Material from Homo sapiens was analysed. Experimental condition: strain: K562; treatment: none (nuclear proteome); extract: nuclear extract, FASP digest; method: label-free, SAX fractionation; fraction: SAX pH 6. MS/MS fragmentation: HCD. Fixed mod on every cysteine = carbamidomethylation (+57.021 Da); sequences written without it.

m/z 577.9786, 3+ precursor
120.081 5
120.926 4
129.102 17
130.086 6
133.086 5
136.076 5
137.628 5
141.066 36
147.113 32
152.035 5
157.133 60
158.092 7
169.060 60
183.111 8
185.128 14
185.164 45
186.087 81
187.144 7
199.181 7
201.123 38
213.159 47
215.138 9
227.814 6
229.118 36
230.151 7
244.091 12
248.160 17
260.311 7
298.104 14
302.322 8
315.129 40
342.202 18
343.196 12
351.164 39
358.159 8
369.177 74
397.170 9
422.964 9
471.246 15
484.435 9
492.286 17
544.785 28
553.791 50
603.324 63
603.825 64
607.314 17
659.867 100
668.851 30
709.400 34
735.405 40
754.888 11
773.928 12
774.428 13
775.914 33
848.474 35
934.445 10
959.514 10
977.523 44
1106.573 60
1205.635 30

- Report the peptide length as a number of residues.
  Number of residues: 15.

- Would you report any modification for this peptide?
  No.

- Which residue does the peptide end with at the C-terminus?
  Lysine, K.

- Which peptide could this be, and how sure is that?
  ANEVIVEEIKDLMTK - 0.99

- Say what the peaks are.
  129.10 -> y1-H2O; 130.09 -> y1-NH3; 147.11 -> y1; 158.09 -> a2; 169.06 -> b2-NH3; 185.16 -> int VI-CO; 186.09 -> b2; 201.12 -> int EV-CO; 213.16 -> int VI; 229.12 -> int EV; 230.15 -> y2-H2O; 244.09 -> int NE; 248.16 -> y2; 298.10 -> b3-NH3; 315.13 -> b3; 342.20 -> int EVI; 358.16 -> int VEE; 397.17 -> b4-NH3; 471.25 -> int IVEE; 492.29 -> y4; 544.79 -> y9-H2O^2; 553.79 -> y9^2; 603.32 -> y10^2; 603.83 -> y10^2 M+1; 607.31 -> y5; 659.87 -> y11^2; 668.85 -> b12-NH3^2; 709.40 -> y12^2; 735.41 -> y6; 773.93 -> y13^2; 774.43 -> y13^2 M+1; 959.51 -> y8-H2O; 977.52 -> y8; 1106.57 -> y9; 1205.64 -> y10

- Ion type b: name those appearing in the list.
  b2 and b3.

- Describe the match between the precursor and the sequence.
  A theoretical m/z of 577.9781 puts the error at +0.9 ppm.

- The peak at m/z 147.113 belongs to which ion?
  m/z 147.113: y1, the last residue (K), charge 1+.

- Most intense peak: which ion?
  Peak m/z 659.867 -> y11^2: the last 11 residues (IVEEIKDLMTK), charge 2+.